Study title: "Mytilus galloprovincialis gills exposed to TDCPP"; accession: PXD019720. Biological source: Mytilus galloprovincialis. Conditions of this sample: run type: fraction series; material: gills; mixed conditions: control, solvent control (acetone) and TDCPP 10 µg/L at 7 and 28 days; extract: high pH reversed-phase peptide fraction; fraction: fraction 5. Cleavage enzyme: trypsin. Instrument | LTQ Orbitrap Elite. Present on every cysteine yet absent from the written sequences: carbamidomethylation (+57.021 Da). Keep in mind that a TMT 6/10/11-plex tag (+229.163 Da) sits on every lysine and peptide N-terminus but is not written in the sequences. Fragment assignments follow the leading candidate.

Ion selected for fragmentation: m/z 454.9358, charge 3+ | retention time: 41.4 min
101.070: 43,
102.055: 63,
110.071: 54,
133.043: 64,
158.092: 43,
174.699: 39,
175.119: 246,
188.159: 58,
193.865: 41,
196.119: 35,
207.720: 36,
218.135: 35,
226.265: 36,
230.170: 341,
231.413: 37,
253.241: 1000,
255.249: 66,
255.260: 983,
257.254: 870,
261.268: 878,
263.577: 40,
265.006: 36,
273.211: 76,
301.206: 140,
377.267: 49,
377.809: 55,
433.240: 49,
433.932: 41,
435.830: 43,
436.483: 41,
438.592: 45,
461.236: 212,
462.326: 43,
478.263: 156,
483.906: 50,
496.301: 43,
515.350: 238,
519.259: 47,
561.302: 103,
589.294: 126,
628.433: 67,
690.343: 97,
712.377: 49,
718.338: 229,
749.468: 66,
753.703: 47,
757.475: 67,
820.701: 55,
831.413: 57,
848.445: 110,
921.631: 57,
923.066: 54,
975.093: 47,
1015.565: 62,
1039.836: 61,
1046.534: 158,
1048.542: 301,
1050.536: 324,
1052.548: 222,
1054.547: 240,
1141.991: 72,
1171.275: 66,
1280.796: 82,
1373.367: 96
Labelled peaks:
- y_1, 175.119
- b_1, 301.206
- b_2, 461.236
- b_3, 589.294
- b_4, 718.338
- b_5, 831.413
- y_1-NH3, 158.092
- y_2-NH3, 515.350
- y_3-NH3, 628.433
- y_4-NH3, 757.475
- a_1, 273.211
- a_2, 433.240
- a_3, 561.302
- a_4, 690.343
- imm Q, 101.070
- imm E, 102.055
- imm C(cam), 133.043
- cleaved tag, 230.170
Possible identities:
* ACQELKR 0.99
Modifications: only the fixed ones; Precursor mass error: +0.1 ppm; Explained intensity: 24%; Bonds covered: 6 of 6; From protein: Fused (MGAL_10B022898, A0A8B6E5F5); Residues: 1173-1179; Protein's organism: Mytilus galloprovincialis; Precursor neutral mass: 1361.786 Da; Order not shown by the fragments: none